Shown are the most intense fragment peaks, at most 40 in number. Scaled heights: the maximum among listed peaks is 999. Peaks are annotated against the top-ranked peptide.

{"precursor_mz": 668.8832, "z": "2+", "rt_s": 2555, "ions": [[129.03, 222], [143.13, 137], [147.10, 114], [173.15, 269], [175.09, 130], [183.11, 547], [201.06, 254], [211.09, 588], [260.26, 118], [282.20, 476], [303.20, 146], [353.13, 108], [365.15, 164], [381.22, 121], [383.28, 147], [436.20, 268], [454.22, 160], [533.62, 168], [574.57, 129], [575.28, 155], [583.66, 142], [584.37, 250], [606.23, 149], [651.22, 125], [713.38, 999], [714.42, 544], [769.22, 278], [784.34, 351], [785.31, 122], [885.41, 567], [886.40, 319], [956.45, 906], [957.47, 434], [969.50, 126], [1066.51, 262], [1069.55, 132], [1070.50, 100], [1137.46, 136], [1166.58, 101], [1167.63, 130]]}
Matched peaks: 175.09 [y1+] | 303.20 [y2+] | 713.38 [y6+] | 784.34 [y7+] | 885.41 [y8+] | 956.45 [y9+] | 1069.55 [y10+] | 1166.58 [y11+] | 381.22 [b4+] | 606.23 [b7-H2O+] | 143.13 [a2+] | 353.13 [a4+] | 714.42 [y6+ isotope] | 785.31 [y7+ isotope] | 886.40 [y8+ isotope] | 957.47 [y9+ isotope] | 1070.50 [y10+ isotope]
Call: AVPLATAPIAEQR, 99%
Chemical formula: C59H101N17O18
Bond coverage: 8 of 12
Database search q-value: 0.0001
Protein: Coatomer subunit gamma (copg1.S, A0A974HM99)
Protein's organism: Xenopus laevis

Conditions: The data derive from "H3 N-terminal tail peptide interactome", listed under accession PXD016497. The sample was prepared from Xenopus laevis. Streptavidin beads carrying biotinylated H3.3 tail peptides incubated with interphase or mitotic egg extracts, washed, on-bead trypsin/LysC digestion, C18 StageTip desalting; RSLCnano nanoLC coupled to an Orbitrap Fusion Tribrid; Sequest HF search (Proteome Discoverer). Sample conditions: material: egg extract; extract: biotinylated H3.3 N-terminal tail peptide pull-down, streptavidin beads. Proteolytic enzyme: trypsin. Method used for fragmentation: HCD. Expect fragment mass errors of up to 0.5 m/z.